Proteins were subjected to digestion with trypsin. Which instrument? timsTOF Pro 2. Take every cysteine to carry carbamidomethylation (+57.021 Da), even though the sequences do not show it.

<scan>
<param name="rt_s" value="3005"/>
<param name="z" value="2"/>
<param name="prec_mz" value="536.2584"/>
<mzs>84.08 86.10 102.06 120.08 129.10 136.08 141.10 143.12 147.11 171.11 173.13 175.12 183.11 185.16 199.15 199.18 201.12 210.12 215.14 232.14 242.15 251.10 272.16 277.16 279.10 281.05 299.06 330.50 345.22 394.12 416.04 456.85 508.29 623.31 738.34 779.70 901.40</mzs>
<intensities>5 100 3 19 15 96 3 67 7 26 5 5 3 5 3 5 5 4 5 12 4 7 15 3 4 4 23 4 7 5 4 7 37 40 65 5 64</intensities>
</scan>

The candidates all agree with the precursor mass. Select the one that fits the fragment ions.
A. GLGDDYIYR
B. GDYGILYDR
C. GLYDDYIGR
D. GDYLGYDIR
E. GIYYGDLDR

C, sequence GLYDDYIGR. Ion types: b and y; matched: 3 for A, 1 for B, 8 for C, 2 for D and 4 for E.

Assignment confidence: 0.99
Assigned peaks:
y1	175.12
y2	232.14
y3	345.22
y4	508.29
y5	623.31
y6	738.34
y7	901.40
b2	171.11
a2	143.12
int YD-28	251.10
int YD	279.10
int YDD	394.12
immonium L/I	86.10
immonium Y	136.08